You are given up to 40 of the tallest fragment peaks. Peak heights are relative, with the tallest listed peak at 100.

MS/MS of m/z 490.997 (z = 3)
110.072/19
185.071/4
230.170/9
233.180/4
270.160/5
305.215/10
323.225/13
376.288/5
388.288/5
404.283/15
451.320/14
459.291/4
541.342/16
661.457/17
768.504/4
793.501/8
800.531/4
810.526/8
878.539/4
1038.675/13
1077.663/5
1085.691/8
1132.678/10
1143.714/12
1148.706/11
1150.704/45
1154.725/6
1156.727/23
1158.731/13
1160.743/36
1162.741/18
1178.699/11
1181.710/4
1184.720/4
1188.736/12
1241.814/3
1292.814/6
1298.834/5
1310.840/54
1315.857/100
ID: [+304.2071]-VHLRPLK[+304.2071]
Match confidence: firm, 98%
Modified residues: a TMTpro tag on the N-terminus and a TMTpro tag on K7
Molecular formula: C56[13C]14H121N15[15N]4O14
Calculated mass: 1469.9691 Da
Bonds covered: 4 of 6
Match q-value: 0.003
Neutral mass: 1469.969 Da
Residues whose order the peaks leave open: L3-R4, P5-L6
Explained peaks: 110.072 [imm. H], 661.457 [y3], 541.342 [b2], 404.283 [b1], 451.320 [y1], 305.215 [whole tag], 793.501 [b4-NH3], 810.526 [b4], 376.288 [a1], 800.531 [y4-NH3]

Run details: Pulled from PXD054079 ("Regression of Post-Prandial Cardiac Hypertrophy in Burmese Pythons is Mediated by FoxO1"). The sample comes from Python bivittatus. Sample conditions: material: heart ventricle tissue; mixed: pooled feeding timepoints (TMT multiplex). The digest was prepared with trypsin. The instrument used was Q Exactive HF-X. Multiply charged fragments may be listed at their singly charged m/z, since the data were charge-deconvoluted.